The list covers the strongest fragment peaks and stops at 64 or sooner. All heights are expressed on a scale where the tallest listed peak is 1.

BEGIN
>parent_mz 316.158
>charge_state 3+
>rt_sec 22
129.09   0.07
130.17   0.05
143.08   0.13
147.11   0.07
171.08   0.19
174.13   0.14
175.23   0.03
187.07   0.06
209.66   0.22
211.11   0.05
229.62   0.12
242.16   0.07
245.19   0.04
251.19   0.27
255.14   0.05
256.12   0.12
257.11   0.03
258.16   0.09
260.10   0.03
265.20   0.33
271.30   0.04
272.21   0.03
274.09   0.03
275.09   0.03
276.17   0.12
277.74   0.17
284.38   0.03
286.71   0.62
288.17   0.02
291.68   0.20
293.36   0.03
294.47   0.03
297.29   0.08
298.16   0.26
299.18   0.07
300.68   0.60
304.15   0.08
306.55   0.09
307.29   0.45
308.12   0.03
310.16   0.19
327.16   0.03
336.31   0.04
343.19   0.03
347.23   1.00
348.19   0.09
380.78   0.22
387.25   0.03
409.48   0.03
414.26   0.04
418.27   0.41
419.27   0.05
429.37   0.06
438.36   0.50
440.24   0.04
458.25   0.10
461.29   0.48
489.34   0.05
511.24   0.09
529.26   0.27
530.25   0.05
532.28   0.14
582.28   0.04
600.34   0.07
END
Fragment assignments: 129.09 -> y1-H2O | 147.11 -> y1 | 174.13 -> y3^2+ | 187.07 -> b2 | 209.66 -> y4^2+ | 229.62 -> b4^2+ | 245.19 -> y5^2+ | 256.12 -> b5-H2O^2+ | 258.16 -> y2-H2O | 265.20 -> b5^2+ | 276.17 -> y2 | 291.68 -> b6-H2O^2+ | 300.68 -> b6^2+ | 310.16 -> parent-H2O^3+ | 343.19 -> b3 | 347.23 -> y3 | 380.78 -> y7^2+ | 418.27 -> y4 | 419.27 -> y4 isotope | 438.36 -> y8^2+ | 440.24 -> b4-H2O | 458.25 -> b4 | 489.34 -> y5 | 511.24 -> b5-H2O | 529.26 -> b5 | 530.25 -> b5 isotope | 600.34 -> b6
Plausible peptides:
1. ADRDAAAEK (0.99)
Elemental formula: C37H63N13O16; Theoretical neutral mass: 945.4516 Da; Intensity explained: 57%; Protein: Precursor of the S-layer proteins (slpA, Q183M8); Residues the ladder does not order: none

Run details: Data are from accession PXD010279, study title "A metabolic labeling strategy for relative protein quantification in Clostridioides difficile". The sample material stems from Clostridioides difficile 630. The study establishes 15N metabolic labeling for relative protein quantification in Clostridioides difficile 630Δerm. Cytosolic proteomes of cells grown in complex medium (BHI) and two minimal media (CDMM, CDCM), harvested in late exponential and early stationary phase in biological triplicates, were spiked with a 15N-labelled heavy standard and compared with label-free quantification (NSAF, LFQ). Recorded for this sample: strain: 630Δerm; material: cells; extract: cytosolic protein fraction; medium: brain heart infusion (BHI) complex medium; time: late exponential phase; internal standard: 15N-labelled cells grown on 15N-CDCM. Proteins were digested with trypsin. Spectra from LTQ Orbitrap Velos, fragmentation method CID. Fragment m/z values are accurate only to about 0.5.